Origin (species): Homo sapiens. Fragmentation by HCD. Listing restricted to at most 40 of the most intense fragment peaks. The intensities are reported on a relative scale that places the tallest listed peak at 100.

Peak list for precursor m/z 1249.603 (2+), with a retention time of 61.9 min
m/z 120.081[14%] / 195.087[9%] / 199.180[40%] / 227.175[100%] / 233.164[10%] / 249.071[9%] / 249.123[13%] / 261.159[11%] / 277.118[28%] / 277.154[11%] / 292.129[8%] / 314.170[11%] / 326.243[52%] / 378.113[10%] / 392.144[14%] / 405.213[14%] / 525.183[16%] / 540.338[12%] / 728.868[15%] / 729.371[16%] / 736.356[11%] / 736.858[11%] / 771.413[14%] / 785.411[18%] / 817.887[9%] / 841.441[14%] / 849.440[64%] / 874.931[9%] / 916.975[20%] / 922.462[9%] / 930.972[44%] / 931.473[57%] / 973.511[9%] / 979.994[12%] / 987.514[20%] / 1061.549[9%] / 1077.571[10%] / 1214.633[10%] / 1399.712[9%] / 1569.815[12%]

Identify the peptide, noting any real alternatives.
ILVVDWDVHHGQGIQYLFEDD (confidence 0.99)

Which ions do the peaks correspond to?
m/z 249.07: y2
m/z 378.11: y3
m/z 525.18: y4
m/z 227.18: b2
m/z 326.24: b3
m/z 540.34: b5
m/z 841.44: b7
m/z 1077.57: b9
m/z 1214.63: b10
m/z 1399.71: b12
m/z 728.87: b13^2
m/z 1569.82: b14
m/z 785.41: b14^2
m/z 849.44: b15^2
m/z 930.97: b16^2
m/z 987.51: b17^2
m/z 922.46: b16-NH3^2
m/z 199.18: a2
m/z 195.09: int(HG)
m/z 233.16: int(LF-CO)
m/z 249.12: int(FE-CO)
m/z 261.16: int(LF)
m/z 277.12: int(FE)
m/z 277.15: int(YL)
m/z 292.13: int(QY)
m/z 314.17: int(VVD)
m/z 392.14: int(FED)
m/z 405.21: int(IQY)
m/z 120.08: imm(F)
m/z 729.37: b13^2+i
m/z 931.47: b16^2+i

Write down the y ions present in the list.
y2, y3 and y4.

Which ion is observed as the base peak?
m/z 227.175 = b2; the first 2 residues (IL), charge 1+.